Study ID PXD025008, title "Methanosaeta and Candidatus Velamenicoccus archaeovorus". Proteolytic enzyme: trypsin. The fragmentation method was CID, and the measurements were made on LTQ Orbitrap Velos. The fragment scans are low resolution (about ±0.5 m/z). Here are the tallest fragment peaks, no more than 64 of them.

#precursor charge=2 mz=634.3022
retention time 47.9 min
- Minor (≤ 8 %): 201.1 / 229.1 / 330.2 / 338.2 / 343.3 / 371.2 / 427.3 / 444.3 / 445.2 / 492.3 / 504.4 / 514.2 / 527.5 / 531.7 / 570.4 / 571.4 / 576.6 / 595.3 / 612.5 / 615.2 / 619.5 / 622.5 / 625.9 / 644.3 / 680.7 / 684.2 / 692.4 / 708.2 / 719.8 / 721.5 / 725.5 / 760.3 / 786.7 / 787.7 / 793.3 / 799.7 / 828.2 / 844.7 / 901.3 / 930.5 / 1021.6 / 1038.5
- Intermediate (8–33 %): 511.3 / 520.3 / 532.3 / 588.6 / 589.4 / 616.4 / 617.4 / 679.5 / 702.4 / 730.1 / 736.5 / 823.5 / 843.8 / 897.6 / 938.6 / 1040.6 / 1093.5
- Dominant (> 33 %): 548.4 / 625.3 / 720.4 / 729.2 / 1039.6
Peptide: DITDSGMPLYR - firm, 99%
Calculated monoisotopic mass: 1266.5914 Da
Mass error: -1.3 ppm
Share of listed intensity explained: 64%
Backbone bonds with an ion: 8 of 10
Residues whose order the peaks leave open: D1-I2, P8-L9
Peak labels: 229.1 (b2+), 330.2 (b3+), 338.2 (y2+), 427.3 (b4-H2O+), 504.4 (a5+), 511.3 (y9-H2O++), 514.2 (b5-H2O+), 520.3 (y9++), 532.3 (b5+), 548.4 (y4+), 571.4 (b6-H2O+), 625.3 (p-H2O++), 679.5 (y5+), 680.7 (y5+ iso1), 692.4 (a7+), 702.4 (b7-H2O+), 720.4 (b7+), 721.5 (b7+ iso1), 736.5 (y6+), 823.5 (y7+), 930.5 (b9+), 938.6 (y8+), 1021.6 (y9-H2O+), 1039.6 (y9+), 1040.6 (y9+ iso1), 1093.5 (b10+)